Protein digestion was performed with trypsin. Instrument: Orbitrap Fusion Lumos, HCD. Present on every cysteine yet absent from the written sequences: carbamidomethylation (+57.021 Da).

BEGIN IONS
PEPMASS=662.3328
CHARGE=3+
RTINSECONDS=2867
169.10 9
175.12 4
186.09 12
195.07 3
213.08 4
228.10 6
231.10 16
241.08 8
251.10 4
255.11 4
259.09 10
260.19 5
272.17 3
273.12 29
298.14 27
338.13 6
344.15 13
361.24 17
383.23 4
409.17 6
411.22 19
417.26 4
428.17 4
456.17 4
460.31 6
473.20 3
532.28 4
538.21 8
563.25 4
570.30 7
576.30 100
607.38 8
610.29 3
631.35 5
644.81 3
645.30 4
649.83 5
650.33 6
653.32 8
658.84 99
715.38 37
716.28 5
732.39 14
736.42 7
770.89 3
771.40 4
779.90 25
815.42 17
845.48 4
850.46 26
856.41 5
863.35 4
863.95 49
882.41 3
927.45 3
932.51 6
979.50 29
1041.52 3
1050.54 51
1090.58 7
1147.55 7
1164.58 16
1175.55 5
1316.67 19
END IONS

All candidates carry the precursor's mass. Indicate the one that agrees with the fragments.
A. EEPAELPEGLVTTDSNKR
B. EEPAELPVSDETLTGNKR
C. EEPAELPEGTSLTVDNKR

Which one? C, EEPAELPEGTSLTVDNKR.

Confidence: 99%
Fragment assignments: int(PA) 169.10, y1 175.12, a2 231.10, b2-H2O 241.08, b2 259.09, int(EPA) 298.14, b3-H2O 338.13, b4-H2O 409.17, int(PAEL) 411.22, y3 417.26, y4 532.28, b5-H2O 538.21, y16+++ 576.30, y5 631.35, y12-H2O++ 649.83, y12-H2O++ iso1 650.33, y12++ 658.84, y13++ 715.38, y6 732.39, y14-H2O++ 770.89, y14-H2O++ iso1 771.40, y14++ 779.90, y15++ 815.42, y7 845.48, y16++ 863.95, y8 932.51, y10 1090.58, y12 1316.67